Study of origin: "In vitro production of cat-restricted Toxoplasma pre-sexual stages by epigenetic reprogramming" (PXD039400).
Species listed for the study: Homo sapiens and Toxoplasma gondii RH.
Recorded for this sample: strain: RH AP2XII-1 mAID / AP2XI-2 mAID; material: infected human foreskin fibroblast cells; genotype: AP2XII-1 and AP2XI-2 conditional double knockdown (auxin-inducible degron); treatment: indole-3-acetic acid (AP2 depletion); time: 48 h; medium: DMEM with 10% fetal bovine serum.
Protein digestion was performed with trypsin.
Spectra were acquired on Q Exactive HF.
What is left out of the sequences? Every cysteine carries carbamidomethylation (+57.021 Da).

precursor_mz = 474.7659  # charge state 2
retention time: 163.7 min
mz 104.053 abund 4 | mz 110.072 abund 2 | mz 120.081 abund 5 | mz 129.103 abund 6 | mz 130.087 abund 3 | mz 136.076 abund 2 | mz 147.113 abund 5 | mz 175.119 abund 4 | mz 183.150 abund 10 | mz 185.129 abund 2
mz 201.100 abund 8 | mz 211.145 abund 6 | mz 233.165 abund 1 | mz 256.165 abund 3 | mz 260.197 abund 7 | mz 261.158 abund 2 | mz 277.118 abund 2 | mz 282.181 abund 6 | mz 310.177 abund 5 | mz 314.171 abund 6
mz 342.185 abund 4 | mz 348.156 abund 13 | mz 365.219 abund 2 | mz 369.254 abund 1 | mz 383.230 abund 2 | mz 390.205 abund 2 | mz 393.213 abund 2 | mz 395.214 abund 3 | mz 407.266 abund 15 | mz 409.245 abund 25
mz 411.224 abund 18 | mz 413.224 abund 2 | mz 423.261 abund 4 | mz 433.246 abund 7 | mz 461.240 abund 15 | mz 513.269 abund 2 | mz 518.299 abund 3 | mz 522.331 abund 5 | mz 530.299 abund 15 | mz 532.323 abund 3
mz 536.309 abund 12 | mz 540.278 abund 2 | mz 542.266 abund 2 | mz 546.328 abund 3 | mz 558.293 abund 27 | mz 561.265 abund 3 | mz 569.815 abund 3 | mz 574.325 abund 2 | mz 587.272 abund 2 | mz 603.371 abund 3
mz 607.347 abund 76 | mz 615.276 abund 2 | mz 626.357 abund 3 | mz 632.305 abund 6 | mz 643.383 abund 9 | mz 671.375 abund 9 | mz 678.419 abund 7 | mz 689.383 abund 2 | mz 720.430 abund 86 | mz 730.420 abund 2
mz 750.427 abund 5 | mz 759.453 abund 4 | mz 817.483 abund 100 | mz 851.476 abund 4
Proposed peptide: MPLAEFLK
P(correct): 0.99
Matched intensity: 79%
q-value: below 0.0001
Residues the ladder does not order: none
Peak assignments: 104.053 (imm(M)); 120.081 (imm(F)); 129.103 (y1-H2O); 130.087 (y1-NH3); 147.113 (y1); 183.150 (int PL-CO); 185.129 (int LA); 211.145 (int PL); 233.165 (int FL-CO); 260.197 (y2); 261.158 (int FL); 277.118 (int EF); 282.181 (int PLA); 314.171 (int LAE); 342.185 (b3); 348.156 (int AEF); 390.205 (int EFL); 395.214 (b4-H2O); 407.266 (y3); 409.245 (y7++); 411.224 (int PLAE); 413.224 (b4); 461.240 (int LAEF); 518.299 (y4-H2O); 536.309 (y4); 542.266 (b5); 558.293 (int PLAEF); 607.347 (y5); 671.375 (int PLAEFL); 720.430 (y6); 817.483 (y7)